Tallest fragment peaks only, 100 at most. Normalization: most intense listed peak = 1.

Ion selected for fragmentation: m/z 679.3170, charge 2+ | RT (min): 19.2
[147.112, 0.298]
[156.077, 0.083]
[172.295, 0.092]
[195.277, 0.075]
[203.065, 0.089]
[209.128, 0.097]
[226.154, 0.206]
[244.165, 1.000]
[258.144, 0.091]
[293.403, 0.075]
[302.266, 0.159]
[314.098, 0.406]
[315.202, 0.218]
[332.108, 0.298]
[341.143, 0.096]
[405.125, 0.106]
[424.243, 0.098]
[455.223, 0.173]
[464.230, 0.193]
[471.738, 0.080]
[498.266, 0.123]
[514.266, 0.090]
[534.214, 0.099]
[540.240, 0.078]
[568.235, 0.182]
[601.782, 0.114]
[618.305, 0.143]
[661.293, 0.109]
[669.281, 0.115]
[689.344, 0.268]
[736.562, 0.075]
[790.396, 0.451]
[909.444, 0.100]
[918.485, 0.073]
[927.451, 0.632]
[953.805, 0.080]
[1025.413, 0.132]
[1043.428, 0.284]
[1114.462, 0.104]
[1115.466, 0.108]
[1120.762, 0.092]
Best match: DSEVHTASTDAPK
Confidence in the match: 0.99
Other possibilities: none
Modified residues: none
Chemical formula: C55H88N16O24
Mass error: +2.7 ppm
Share of listed intensity explained: 74%
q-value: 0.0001
Taxon: Mus musculus
Observed mass: 1356.619 Da
Residues the ladder does not order: D1-S2, S8-D10
Labelled peaks: 147.112 = y1+; 244.165 = y2+; 315.202 = y3+; 618.305 = y6+; 689.344 = y7+; 790.396 = y8+; 927.451 = y9+; 464.230 = y9++; 203.065 = b2+; 332.108 = b3+; 568.235 = b5+; 669.281 = b6+; 1043.428 = b10+; 1114.462 = b11+; 226.154 = y2-H2O+; 909.444 = y9-H2O+; 455.223 = y9-H2O++; 314.098 = b3-H2O+; 1025.413 = b10-H2O+; 540.240 = a5+; 1115.466 = b11+ iso1

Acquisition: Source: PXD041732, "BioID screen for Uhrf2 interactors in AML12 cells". Taxon: Mus musculus. Experimental condition: strain: AML12; material: hepatocyte cell line cells; genotype: doxycycline-inducible Uhrf2-BioID; treatment: doxycycline + MG-132; dose: doxycycline 10 ug/ml, MG-132 5 uM; medium: DMEM, 10% FBS, 1% penicillin/streptomycin, 50 uM biotin; extract: streptavidin pull-down of biotinylated proteins. Enzymatic digestion was performed using trypsin. Data acquired on Q Exactive HF.